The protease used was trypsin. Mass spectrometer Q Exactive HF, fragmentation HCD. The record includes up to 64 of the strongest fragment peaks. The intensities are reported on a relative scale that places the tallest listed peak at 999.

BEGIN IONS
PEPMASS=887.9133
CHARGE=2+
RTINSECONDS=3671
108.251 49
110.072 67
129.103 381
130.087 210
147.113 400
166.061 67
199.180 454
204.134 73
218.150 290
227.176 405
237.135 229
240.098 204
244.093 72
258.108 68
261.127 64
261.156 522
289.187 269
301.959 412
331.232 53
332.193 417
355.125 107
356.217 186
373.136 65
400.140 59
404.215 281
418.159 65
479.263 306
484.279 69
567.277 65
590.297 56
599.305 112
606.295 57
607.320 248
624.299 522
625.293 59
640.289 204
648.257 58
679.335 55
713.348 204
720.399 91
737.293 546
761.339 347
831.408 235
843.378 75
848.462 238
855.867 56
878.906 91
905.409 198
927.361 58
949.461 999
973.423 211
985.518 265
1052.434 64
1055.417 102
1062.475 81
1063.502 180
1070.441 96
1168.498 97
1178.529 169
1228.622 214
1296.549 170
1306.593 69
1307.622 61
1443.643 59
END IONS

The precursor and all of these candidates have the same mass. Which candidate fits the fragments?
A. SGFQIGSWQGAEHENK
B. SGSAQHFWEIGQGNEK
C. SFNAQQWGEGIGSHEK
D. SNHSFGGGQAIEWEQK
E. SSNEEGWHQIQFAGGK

Choose E, SSNEEGWHQIQFAGGK.

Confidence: 99%
Peak annotations: 147.11 = y1; 204.13 = y2; 261.16 = y3; 332.19 = y4; 479.26 = y5; 607.32 = y6; 720.40 = y7; 848.46 = y8; 985.52 = y9; 1228.62 = y11; 679.34 = y12++; 418.16 = b4; 927.36 = b8; 1055.42 = b9; 1168.50 = b10; 1296.55 = b11; 1443.64 = b12; 129.10 = y1-H2O; 130.09 = y1-NH3; 590.30 = y6-NH3; 606.30 = y11-NH3++; 400.14 = b4-H2O; 878.91 = parent-H2O++; 355.13 = internal NEE-H2O; 373.14 = internal NEE; 110.07 = immonium H